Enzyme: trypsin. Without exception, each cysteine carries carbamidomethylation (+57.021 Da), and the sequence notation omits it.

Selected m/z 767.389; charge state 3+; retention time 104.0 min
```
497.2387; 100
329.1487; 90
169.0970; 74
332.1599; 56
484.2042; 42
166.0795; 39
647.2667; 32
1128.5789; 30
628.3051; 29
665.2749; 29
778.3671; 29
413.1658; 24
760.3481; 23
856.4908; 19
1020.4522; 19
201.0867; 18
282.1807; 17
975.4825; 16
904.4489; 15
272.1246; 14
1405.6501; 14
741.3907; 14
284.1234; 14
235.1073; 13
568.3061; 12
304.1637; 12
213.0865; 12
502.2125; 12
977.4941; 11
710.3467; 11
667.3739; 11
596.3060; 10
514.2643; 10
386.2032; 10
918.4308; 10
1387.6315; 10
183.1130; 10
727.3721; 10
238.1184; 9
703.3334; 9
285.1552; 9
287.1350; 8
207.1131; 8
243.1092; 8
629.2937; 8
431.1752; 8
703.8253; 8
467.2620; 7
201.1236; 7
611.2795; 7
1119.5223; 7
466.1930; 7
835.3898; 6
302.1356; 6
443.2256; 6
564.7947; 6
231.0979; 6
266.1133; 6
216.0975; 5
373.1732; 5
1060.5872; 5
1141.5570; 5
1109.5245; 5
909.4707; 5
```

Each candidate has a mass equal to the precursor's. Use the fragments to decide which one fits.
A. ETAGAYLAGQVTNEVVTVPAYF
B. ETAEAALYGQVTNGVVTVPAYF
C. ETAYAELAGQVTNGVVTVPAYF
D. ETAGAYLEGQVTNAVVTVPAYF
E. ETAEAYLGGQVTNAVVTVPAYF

Answer: E
Tally of matched b and y ions: 6 for A, 8 for B, 8 for C, 9 for D and 13 for E.

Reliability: high
Peaks accounted for: y2 at 329.1487; y4 at 497.2387; y5 at 596.3060; b2 at 231.0979; b3 at 302.1356; b4 at 431.1752; b5 at 502.2125; b6 at 665.2749; b7 at 778.3671; b8 at 835.3898; b10 at 1020.4522; b11 at 1119.5223; b14 at 1405.6501; b2-H2O at 213.0865; b3-H2O at 284.1234; b4-H2O at 413.1658; b5-H2O at 484.2042; b6-H2O at 647.2667; b7-H2O at 760.3481; b14-H2O at 1387.6315; int(PA) at 169.0970; int(VT-H2O) at 183.1130; int(AE) at 201.0867; int(VT) at 201.1236; int(AY-CO) at 207.1131; int(TN) at 216.0975; int(AY) at 235.1073; int(GGQ) at 243.1092; int(AEA) at 272.1246; int(GQV) at 285.1552; int(TNA) at 287.1350; int(PAY) at 332.1599; int(TAEA) at 373.1732; int(GQVT) at 386.2032; int(QVTN) at 443.2256